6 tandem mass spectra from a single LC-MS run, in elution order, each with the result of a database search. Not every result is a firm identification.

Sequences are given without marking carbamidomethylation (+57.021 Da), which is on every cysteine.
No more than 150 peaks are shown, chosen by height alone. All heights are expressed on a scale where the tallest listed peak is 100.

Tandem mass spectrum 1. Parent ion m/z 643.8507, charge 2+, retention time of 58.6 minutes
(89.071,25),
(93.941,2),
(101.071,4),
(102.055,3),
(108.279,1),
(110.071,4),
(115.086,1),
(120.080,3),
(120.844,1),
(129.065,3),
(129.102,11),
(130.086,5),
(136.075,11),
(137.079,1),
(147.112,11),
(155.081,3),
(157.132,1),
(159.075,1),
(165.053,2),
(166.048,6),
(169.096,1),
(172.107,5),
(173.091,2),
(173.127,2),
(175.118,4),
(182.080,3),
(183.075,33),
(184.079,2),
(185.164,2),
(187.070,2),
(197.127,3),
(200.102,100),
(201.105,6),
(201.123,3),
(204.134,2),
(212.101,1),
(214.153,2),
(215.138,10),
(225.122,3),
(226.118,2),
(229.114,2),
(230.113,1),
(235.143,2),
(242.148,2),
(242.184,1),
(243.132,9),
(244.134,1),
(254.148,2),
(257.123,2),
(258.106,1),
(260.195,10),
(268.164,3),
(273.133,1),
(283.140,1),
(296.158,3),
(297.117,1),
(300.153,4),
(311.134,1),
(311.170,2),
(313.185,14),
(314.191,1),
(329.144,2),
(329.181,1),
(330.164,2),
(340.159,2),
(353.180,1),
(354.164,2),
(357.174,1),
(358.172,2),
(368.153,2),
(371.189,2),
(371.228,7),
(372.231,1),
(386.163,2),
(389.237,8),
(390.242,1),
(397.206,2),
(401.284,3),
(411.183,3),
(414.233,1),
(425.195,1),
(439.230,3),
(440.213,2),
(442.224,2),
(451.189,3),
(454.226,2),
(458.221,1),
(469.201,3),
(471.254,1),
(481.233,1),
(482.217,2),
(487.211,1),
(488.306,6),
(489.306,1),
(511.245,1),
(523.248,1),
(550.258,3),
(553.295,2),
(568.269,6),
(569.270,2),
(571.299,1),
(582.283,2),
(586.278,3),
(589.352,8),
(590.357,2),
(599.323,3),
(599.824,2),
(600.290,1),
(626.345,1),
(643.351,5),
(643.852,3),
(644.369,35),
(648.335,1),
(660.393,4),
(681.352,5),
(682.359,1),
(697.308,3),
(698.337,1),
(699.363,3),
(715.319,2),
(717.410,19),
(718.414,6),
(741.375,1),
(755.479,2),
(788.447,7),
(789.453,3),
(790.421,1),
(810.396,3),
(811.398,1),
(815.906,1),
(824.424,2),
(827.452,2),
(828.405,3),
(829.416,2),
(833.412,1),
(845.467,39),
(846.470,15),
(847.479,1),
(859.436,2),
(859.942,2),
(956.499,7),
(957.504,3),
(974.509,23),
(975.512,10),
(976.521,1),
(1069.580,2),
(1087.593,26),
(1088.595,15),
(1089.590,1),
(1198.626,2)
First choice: AQLEGAGATVE[Methyl]VK (prob. 45%)
Peaks accounted for: y(1) (147.112), y(3) (389.237), y(4) (488.306), y(5) (589.352), y(6) (660.393), y(7) (717.410), y(8) (788.447), y(9) (845.467), y(10) (974.509), y(11) (1087.593), b(2) (200.102), b(3) (313.185), b(4) (442.224), b(8) (698.337), y(1)-H2O (129.102), y(1)-NH3 (130.086), y(3)-H2O (371.228), y(9)-H2O (827.452), y(9)-H2O 2+ (414.233), y(10)-H2O (956.499), y(11)-H2O (1069.580), y(12)-NH3 (1198.626), y(12)-H2O 2+ (599.323), b(2)-NH3 (183.075), b(3)-NH3 (296.158), b(5)-H2O (481.233), b(5)-NH3 (482.217), a(2) (172.107), parent 2+ (643.852), internal-GA (129.065), internal-AT-H2O (155.081), internal-EG-CO (159.075), internal-AT (173.091), internal-TV-CO (173.127), internal-EG (187.070), internal-TV (201.123), internal-GAT-H2O (212.101), internal-QL-CO (214.153), internal-LE-CO (215.138), internal-LE-H2O (225.122), internal-GAT (230.113), internal-QL (242.148), internal-LE (243.132), internal-GAGA (257.123), internal-EGA (258.106), internal-LEG (300.153), internal-GATV (329.181), internal-QLE-H2O (353.180), internal-QLE (371.189), imm Q (101.071), imm E (102.055), b(2)-NH3 13C (184.079), b(2) 13C (201.105), internal-LE 13C (244.134), b(3) 13C (314.191), y(3)-H2O 13C (372.231), y(3) 13C (390.242), y(4) 13C (489.306), y(5) 13C (590.357), y(12)-H2O 2+ 13C (599.824), y(7) 13C (718.414), y(8) 13C (789.453), y(9) 13C (846.470), y(9) 13C2 (847.479), y(10)-H2O 13C (957.504), y(10) 13C (975.512), y(10) 13C2 (976.521), y(11) 13C (1088.595), y(11) 13C2 (1089.590)

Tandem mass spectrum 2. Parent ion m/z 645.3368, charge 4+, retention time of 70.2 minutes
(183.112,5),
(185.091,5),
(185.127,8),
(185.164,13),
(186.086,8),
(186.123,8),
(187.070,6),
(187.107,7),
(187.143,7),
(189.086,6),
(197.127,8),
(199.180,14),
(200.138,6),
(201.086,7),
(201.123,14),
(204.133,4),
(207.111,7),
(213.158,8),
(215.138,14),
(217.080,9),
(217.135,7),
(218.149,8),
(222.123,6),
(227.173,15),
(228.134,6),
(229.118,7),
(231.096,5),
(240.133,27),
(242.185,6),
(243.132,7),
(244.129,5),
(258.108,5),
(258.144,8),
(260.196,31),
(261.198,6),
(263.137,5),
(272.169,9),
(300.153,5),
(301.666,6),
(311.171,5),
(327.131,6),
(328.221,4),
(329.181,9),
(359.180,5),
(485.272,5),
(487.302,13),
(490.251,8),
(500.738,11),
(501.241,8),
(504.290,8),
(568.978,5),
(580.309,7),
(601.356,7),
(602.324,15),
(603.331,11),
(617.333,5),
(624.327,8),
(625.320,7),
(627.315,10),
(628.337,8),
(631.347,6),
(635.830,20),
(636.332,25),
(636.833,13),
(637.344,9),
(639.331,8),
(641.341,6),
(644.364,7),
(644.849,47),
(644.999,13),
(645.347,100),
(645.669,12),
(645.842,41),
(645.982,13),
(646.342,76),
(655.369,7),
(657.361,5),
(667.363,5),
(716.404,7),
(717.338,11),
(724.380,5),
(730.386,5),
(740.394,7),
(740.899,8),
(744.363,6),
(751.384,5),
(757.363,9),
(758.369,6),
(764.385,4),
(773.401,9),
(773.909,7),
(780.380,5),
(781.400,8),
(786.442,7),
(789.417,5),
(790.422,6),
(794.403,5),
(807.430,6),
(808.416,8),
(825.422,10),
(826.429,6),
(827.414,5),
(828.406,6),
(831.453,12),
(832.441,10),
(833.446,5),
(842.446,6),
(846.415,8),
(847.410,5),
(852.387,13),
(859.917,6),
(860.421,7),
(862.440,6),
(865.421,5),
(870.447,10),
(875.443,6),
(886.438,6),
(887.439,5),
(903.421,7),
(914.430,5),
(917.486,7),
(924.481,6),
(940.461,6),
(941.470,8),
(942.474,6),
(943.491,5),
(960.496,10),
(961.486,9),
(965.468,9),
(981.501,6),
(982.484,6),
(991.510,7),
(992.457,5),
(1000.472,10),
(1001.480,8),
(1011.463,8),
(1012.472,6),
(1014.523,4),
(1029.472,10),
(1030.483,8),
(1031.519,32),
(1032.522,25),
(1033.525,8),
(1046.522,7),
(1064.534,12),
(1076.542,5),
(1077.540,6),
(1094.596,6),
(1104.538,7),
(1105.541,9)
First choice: RTFVYGTVGIGKAEVPGQ[Deamidated]DN[Deamidated]SKPR (prob. 95%)
Molecular formula: C113H180N32O37
Monoisotopic mass: 2577.3187 Da
Residues whose order the peaks leave open: R1-V4, G11-E14, G17-Q18, S21-K22, P23-R24
Peaks accounted for: y(2) (272.169), y(4) (487.302), y(5) (602.324), y(5) 2+ (301.666), y(6) (717.338), y(6) 2+ (359.180), y(8) (903.421), y(9) (1000.472), y(9) 2+ (500.738), b(4) (504.290), b(5) (667.363), b(6) (724.380), b(7) (825.422), b(8) (924.481), b(9) (981.501), b(10) (1094.596), b(14) 2+ (740.394), b(20) 2+ (1046.522), y(15)-H2O 2+ (790.422), b(7)-H2O (807.430), b(12)-H2O 2+ (631.347), y(9) 2+ 13C (501.241), y(5) 13C (603.331), b(14) 2+ 13C (740.899), b(7) 13C (826.429), y(9) 13C (1001.480)

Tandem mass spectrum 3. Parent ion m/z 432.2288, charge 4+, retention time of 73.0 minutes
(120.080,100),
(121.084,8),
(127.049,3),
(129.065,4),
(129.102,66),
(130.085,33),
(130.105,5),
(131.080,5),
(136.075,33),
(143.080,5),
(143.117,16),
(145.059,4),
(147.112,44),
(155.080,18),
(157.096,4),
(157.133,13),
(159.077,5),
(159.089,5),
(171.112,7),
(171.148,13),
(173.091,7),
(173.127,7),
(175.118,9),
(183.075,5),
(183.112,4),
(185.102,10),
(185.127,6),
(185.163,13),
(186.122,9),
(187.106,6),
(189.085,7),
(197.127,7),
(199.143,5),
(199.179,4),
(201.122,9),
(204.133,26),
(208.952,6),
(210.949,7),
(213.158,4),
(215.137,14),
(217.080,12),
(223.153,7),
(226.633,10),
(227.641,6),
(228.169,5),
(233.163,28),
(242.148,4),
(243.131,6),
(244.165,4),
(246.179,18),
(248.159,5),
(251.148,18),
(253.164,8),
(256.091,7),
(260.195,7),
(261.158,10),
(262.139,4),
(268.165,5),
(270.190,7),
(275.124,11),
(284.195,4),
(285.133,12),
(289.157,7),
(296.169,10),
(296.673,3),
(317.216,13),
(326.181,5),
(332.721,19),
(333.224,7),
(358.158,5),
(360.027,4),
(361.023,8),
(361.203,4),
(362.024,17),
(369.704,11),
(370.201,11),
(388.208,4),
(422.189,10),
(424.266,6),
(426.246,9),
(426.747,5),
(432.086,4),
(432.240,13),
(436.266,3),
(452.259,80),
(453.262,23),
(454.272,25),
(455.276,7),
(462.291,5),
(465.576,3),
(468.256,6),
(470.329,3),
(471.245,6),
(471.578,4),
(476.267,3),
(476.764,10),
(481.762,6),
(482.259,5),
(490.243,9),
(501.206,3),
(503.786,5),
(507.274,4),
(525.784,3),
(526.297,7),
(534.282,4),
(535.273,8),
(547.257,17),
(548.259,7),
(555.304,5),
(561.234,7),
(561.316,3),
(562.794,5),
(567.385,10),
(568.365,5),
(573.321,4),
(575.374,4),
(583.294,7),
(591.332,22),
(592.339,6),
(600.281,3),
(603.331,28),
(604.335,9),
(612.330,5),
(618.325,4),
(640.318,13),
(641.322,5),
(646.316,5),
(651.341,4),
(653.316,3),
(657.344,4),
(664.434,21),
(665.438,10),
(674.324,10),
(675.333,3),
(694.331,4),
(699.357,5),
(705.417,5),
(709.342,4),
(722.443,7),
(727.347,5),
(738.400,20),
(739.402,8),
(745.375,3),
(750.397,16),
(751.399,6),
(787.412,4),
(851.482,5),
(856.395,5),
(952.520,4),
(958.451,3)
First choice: EALRMGSEIFHHLGK selected as M+1 (prob. 99%)
Molecular formula: C76H121N23O21S
Monoisotopic mass: 1723.8828 Da
Residues whose order the peaks leave open: E1-L3, R4-M5, S7-E8
Peaks accounted for: y(1) (147.112), y(2) (204.133), y(3) (317.216), y(4) (454.272), y(4) 2+ (227.641), y(5) (591.332), y(5) 2+ (296.169), y(6) (738.400), y(6) 2+ (369.704), y(7) (851.482), y(7) 2+ (426.246), y(9) 2+ (534.282), y(10) 2+ (562.794), y(12) 3+ (471.245), y(1)-H2O (129.102), y(1)-NH3 (130.085), y(2)-H2O (186.122), y(2)-NH3 (187.106), y(4)-H2O (436.266), y(8)-H2O 2+ (481.762), b(2)-H2O (183.075), b(4)-H2O (452.259), b(4)-H2O 2+ (226.633), b(5)-H2O (583.294), b(6)-H2O (640.318), b(7)-H2O (727.347), b(8)-H2O (856.395), a(2) (173.091), internal-HHL (388.208), internal-FHH (422.189), internal-IFHH (535.273), imm F (120.080), imm F 13C (121.084), y(1)-H2O 13C (130.105), y(5) 2+ 13C (296.673), y(7) 2+ 13C (426.747), b(4)-H2O 13C (453.262), y(4) 13C (455.276), y(12) 3+ 13C (471.578), y(8)-H2O 2+ 13C (482.259), y(5) 13C (592.339), b(6)-H2O 13C (641.322), y(6) 13C (739.402)

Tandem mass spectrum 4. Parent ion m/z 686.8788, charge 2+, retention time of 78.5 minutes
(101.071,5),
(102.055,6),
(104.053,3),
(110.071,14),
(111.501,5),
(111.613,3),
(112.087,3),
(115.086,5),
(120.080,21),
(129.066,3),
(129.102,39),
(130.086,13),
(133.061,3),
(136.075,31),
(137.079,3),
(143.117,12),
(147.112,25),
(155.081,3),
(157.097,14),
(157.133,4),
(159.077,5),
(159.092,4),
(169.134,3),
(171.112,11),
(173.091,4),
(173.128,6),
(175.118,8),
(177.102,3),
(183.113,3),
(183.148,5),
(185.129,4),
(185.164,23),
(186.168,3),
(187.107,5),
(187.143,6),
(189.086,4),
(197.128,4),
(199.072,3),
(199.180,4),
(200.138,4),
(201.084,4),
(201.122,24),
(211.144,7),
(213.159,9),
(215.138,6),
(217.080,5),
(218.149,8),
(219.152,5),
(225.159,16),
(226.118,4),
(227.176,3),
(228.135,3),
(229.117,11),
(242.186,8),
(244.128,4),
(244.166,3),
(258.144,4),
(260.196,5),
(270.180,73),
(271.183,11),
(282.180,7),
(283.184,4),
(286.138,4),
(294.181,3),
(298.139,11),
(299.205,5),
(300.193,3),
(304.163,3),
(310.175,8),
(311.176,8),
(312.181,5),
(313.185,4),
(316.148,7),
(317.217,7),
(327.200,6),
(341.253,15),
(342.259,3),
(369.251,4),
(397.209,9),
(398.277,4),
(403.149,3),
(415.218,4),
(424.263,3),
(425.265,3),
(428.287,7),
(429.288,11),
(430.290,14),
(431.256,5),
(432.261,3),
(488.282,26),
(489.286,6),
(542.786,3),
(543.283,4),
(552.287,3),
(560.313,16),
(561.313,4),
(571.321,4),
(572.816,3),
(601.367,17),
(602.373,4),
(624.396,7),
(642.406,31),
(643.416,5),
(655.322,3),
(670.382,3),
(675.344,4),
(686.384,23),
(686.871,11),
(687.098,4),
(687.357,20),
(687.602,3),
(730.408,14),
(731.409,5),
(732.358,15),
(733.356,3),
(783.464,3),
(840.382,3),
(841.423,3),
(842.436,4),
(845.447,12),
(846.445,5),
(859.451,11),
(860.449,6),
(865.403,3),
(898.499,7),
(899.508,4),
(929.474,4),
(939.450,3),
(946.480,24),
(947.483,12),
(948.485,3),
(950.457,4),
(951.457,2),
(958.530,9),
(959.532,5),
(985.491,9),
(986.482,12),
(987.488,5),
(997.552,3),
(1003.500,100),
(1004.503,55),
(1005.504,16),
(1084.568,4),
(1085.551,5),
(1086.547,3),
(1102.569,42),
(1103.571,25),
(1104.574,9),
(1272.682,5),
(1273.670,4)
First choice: VGIVGSEELGNGLK selected as M+1 (prob. 99%)
Molecular formula: C59H102N16O21
Monoisotopic mass: 1370.7405 Da
Residues whose order the peaks leave open: none
Peaks accounted for: y(1) (147.112), y(2) (260.196), y(3) (317.217), y(4) (431.256), y(5) (488.282), y(6) (601.367), y(7) (730.408), y(8) (859.451), y(9) (946.480), y(10) (1003.500), y(11) (1102.569), y(13) (1272.682), b(2) (157.097), b(3) (270.180), b(4) (369.251), y(1)-NH3 (130.086), y(3)-H2O (299.205), y(3)-NH3 (300.193), y(10)-H2O (985.491), y(10)-NH3 (986.482), y(11)-H2O (1084.568), y(11)-NH3 (1085.551), y(11)-H2O 2+ (542.786), a(2) (129.102), a(3) (242.186), a(4) (341.253), internal-GI-CO (143.117), internal-GI (171.112), internal-IV-CO (185.164), internal-SE-CO (189.086), internal-SE-H2O (199.072), internal-IV (213.159), internal-SE (217.080), internal-VGS-H2O (226.118), internal-VGS (244.128), internal-GIVG (327.200), imm E (102.055), internal-IV-CO 13C (186.168), b(3) 13C (271.183), a(4) 13C (342.259), y(4) 13C (432.261), y(5) 13C (489.286), y(11)-H2O 2+ 13C (543.283), y(6) 13C (602.373), y(7) 13C (731.409), y(8) 13C (860.449), y(9) 13C (947.483), y(9) 13C2 (948.485), y(10)-NH3 13C (987.488), y(10) 13C (1004.503), y(10) 13C2 (1005.504), y(11)-NH3 13C (1086.547), y(11) 13C (1103.571), y(11) 13C2 (1104.574)

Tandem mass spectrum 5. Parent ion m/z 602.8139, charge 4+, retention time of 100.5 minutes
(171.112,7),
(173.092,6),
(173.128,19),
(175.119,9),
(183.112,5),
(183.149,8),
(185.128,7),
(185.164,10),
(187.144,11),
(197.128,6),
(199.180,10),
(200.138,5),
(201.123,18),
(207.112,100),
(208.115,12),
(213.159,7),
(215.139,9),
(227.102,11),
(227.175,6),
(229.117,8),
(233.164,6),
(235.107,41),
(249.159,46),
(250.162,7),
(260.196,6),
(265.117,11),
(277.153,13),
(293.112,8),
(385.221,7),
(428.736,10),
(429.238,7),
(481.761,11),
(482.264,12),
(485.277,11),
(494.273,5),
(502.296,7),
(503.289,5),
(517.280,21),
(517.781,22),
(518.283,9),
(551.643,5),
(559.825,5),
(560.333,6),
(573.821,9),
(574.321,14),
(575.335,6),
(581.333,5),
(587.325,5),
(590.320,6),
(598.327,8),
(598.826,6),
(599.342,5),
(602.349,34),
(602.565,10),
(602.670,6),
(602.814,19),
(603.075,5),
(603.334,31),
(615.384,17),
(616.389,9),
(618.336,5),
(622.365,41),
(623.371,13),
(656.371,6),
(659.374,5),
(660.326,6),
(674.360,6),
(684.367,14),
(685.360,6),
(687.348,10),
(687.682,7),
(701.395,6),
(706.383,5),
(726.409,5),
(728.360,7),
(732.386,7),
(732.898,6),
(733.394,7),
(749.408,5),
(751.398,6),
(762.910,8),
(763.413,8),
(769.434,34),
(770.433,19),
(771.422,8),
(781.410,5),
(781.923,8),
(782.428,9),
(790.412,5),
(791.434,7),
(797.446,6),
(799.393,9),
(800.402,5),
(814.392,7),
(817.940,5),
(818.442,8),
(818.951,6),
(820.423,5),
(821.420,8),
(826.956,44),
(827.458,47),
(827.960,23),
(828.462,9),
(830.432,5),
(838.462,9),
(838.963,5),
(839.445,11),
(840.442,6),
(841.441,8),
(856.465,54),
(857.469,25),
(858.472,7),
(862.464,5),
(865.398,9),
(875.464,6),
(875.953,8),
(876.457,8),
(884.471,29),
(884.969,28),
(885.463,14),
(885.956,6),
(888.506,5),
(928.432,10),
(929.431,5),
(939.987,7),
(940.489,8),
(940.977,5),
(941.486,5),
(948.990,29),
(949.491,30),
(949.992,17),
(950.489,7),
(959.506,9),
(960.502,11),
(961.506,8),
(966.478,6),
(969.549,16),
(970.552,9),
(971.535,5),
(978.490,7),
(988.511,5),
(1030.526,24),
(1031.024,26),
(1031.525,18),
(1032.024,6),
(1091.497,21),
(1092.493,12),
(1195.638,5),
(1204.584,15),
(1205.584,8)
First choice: AYIYEDLRSTPELSFGVRYK selected as M+1 (prob. 99%)
Molecular formula: C111H167N27O33
Monoisotopic mass: 2406.2220 Da
Residues whose order the peaks leave open: A1-Y2, L7-T10, P11-E12, G16-K20
Peaks accounted for: y(5) (622.365), y(6) (769.434), y(6) 2+ (385.221), y(7) (856.465), y(7) 2+ (428.736), y(8) (969.549), y(8) 2+ (485.277), y(10) (1195.638), y(10) 2+ (598.327), y(14) 2+ (826.956), y(14) 3+ (551.643), y(15) 2+ (884.471), y(16) 2+ (948.990), y(17) 2+ (1030.526), y(17) 3+ (687.348), b(2) (235.107), y(7)-H2O (838.462), y(7)-NH3 (839.445), y(14)-NH3 2+ (818.442), y(15)-H2O 2+ (875.464), y(15)-NH3 2+ (875.953), y(16)-H2O 2+ (939.987), a(2) (207.112), parent 4+ (602.565), internal-LS-CO (173.128), internal-LS-H2O (183.112), internal-LS (201.123), internal-PE (227.102), internal-DL (229.117), internal-YI-CO (249.159), internal-YE-CO (265.117), internal-YI (277.153), internal-YE (293.112), a(2) 13C (208.115), internal-YI-CO 13C (250.162), y(7) 2+ 13C (429.238), y(10) 2+ 13C (598.826), parent 4+ 13C (602.814), y(5) 13C (623.371), y(17) 3+ 13C (687.682), y(6) 13C (770.433), y(14) 2+ 13C (827.458), y(14) 2+ 13C2 (827.960), y(14) 2+ 13C3 (828.462), y(7)-NH3 13C (840.442), y(7) 13C (857.469), y(7) 13C2 (858.472), y(15)-NH3 2+ 13C (876.457), y(15) 2+ 13C (884.969), y(16)-H2O 2+ 13C (940.489), y(16) 2+ 13C (949.491), y(16) 2+ 13C2 (949.992), y(16) 2+ 13C3 (950.489), y(8) 13C (970.552), y(17) 2+ 13C (1031.024), y(17) 2+ 13C2 (1031.525), y(17) 2+ 13C3 (1032.024)

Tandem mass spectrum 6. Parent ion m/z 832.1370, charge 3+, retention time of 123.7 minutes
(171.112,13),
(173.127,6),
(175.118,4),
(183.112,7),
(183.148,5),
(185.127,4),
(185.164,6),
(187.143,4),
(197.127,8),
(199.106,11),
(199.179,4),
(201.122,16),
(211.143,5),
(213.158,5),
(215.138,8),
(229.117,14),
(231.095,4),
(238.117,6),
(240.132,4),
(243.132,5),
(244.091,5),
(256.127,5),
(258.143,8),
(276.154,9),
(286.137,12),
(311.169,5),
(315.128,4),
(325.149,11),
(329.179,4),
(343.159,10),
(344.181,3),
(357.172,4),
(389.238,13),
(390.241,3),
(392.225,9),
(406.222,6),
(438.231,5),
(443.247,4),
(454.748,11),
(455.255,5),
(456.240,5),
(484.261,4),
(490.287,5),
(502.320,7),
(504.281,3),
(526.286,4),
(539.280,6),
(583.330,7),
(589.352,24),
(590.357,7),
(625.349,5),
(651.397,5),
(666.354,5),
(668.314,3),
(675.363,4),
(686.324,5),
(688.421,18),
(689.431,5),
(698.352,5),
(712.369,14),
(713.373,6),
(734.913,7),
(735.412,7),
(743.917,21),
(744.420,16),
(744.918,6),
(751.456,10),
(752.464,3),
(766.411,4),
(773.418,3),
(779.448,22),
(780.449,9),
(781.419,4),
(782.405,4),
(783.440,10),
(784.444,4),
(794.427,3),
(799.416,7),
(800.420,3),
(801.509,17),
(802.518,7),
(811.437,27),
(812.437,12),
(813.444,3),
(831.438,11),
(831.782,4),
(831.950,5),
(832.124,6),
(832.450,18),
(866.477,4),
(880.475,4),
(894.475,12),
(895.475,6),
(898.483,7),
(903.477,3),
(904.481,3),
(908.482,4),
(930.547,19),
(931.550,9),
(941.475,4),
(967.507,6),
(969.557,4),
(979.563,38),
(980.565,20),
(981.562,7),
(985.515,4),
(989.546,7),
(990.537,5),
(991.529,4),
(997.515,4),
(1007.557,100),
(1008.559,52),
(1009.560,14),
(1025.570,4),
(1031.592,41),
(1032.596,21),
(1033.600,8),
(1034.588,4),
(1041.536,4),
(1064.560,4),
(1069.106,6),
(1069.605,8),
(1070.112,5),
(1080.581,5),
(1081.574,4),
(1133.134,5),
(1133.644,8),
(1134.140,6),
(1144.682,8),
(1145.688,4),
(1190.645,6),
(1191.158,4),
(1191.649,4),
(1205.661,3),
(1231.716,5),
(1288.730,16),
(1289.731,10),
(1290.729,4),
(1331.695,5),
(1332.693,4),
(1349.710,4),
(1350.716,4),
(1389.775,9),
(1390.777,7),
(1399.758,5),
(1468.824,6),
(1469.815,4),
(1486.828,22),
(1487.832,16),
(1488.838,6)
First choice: LDGAAQRVPVPTGSLTELVSILEK selected as M+1 (prob. 99%)
Molecular formula: C110H189N29O36
Monoisotopic mass: 2492.3850 Da
Residues whose order the peaks leave open: A5-Q6, E23-K24
Peaks accounted for: y(2) (276.154), y(3) (389.238), y(4) (502.320), y(5) (589.352), y(6) (688.421), y(7) (801.509), y(8) (930.547), y(9) (1031.592), y(10) (1144.682), y(11) (1231.716), y(12) (1288.730), y(13) (1389.775), y(14) (1486.828), y(14) 2+ (743.917), y(18) 2+ (969.557), y(20) 2+ (1069.106), y(22) 2+ (1133.134), y(23) 2+ (1190.645), b(2) (229.117), b(3) (286.137), b(4) (357.172), b(7) (712.369), b(8) (811.437), b(8) 2+ (406.222), b(9) (908.482), b(9) 2+ (454.748), b(10) (1007.557), b(10) 2+ (504.281), b(12) (1205.661), b(14) (1349.710), b(14) 2+ (675.363), b(18) 2+ (903.477), y(14)-H2O (1468.824), y(14)-H2O 2+ (734.913), b(10)-H2O (989.546), b(10)-NH3 (990.537), b(14)-H2O (1331.695), b(14)-H2O 2+ (666.354), b(16)-H2O 2+ (773.418), b(18)-H2O 2+ (894.475), a(2) (201.122), a(3) (258.143), a(4) (329.179), a(8) (783.440), a(10) (979.563), internal-PT-CO (171.112), internal-LV-CO (185.164), internal-LT-CO (187.143), internal-VP (197.127), internal-PT (199.106), internal-LV (213.158), internal-LT (215.138), internal-TE (231.095), internal-PTG-H2O (238.117), internal-EL (243.132), internal-DGA (244.091), internal-PTG (256.127), internal-DGAA (315.128), internal-PTGS (343.159), internal-LTE (344.181), internal-TELV (443.247), internal-PTGSL (456.240), internal-PVPTGS (539.280), y(3) 13C (390.241), y(5) 13C (590.357), b(7) 13C (713.373), y(14)-H2O 2+ 13C (735.412), y(14) 2+ 13C (744.420), y(14) 2+ 13C2 (744.918), a(8) 13C (784.444), y(7) 13C (802.518), b(8) 13C (812.437), b(8) 13C2 (813.444), y(8) 13C (931.550), a(10) 13C (980.565), a(10) 13C2 (981.562), b(10) 13C (1008.559), b(10) 13C2 (1009.560), y(9) 13C (1032.596), y(9) 13C2 (1033.600), y(20) 2+ 13C (1069.605), y(20) 2+ 13C2 (1070.112), y(22) 2+ 13C (1133.644), y(22) 2+ 13C2 (1134.140), y(10) 13C (1145.688), y(12) 13C (1289.731), y(12) 13C2 (1290.729), b(14)-H2O 13C (1332.693), b(14) 13C (1350.716), y(13) 13C (1390.777), y(14)-H2O 13C (1469.815), y(14) 13C (1487.832), y(14) 13C2 (1488.838)

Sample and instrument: Peptides were produced with trypsin as the protease. Instrument and fragmentation method: Q Exactive Plus, HCD.